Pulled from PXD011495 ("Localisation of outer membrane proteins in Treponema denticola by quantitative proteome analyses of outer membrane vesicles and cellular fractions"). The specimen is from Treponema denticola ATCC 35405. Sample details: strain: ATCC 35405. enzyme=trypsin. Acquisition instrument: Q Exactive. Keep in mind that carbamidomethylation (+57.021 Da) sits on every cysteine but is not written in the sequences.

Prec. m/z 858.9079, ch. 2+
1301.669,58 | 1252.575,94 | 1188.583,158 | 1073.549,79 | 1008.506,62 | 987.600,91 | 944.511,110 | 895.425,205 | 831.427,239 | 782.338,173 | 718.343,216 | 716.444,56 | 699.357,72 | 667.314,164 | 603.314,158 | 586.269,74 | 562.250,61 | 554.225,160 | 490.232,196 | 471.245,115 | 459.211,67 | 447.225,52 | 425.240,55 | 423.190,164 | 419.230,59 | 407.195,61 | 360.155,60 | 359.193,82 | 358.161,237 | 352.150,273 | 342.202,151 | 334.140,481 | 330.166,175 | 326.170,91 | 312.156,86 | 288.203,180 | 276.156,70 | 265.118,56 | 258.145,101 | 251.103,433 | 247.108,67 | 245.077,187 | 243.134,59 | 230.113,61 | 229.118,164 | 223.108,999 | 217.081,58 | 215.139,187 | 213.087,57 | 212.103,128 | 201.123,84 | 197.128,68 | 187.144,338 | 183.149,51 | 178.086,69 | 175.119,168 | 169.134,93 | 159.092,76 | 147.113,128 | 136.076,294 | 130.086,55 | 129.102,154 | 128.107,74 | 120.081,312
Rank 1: SYTLDEIIDLMM[+15.9949]EK (prob. 55%) / SYTLDEIIDLM[+15.9949]MEK (prob. 45%)
The peaks do not settle the modification site.
Protein: Uncharacterized protein (TDE_2734, Q73J42)
Position in protein: 27-40
Taxon: Treponema denticola
Neutral mass: 1715.801 Da
Assignments, assuming the first:
| m/z | ion |
|---|---|
| 147.113 | y1 |
| 276.156 | y2 |
| 423.190 | y3 |
| 554.225 | y4 |
| 667.314 | y5 |
| 782.338 | y6 |
| 895.425 | y7 |
| 1008.506 | y8 |
| 1252.575 | y10 |
| 251.103 | b2 |
| 352.150 | b3 |
| 129.102 | y1-H2O |
| 130.086 | y1-NH3 |
| 258.145 | y2-H2O |
| 359.193 | y3-CH4SO |
| 490.232 | y4-CH4SO |
| 603.314 | y5-CH4SO |
| 718.343 | y6-CH4SO |
| 831.427 | y7-CH4SO |
| 944.511 | y8-CH4SO |
| 1073.549 | y9-CH4SO |
| 1188.583 | y10-CH4SO |
| 1301.669 | y11-CH4SO |
| 334.140 | b3-H2O |
| 447.225 | b4-H2O |
| 562.250 | b5-H2O |
| 223.108 | a2 |
| 187.144 | int. TL-CO |
| 197.128 | int. TL-H2O |
| 201.123 | int. LD-CO |
| 215.139 | int. TL |
| 217.081 | int. DE-CO |
| 229.118 | int. LD |
| 243.134 | int. EI |
| 245.077 | int. DE |
| 247.108 | int. YT-H2O |
| 265.118 | int. YT |
| 312.156 | int. TLD-H2O |
| 330.166 | int. TLD |
| 342.202 | int. IID |
| 358.161 | int. LDE |
| 360.155 | int. DLM |
| 459.211 | int. TLDE |
| 471.245 | int. LDEI |
| 136.076 | imm. Y |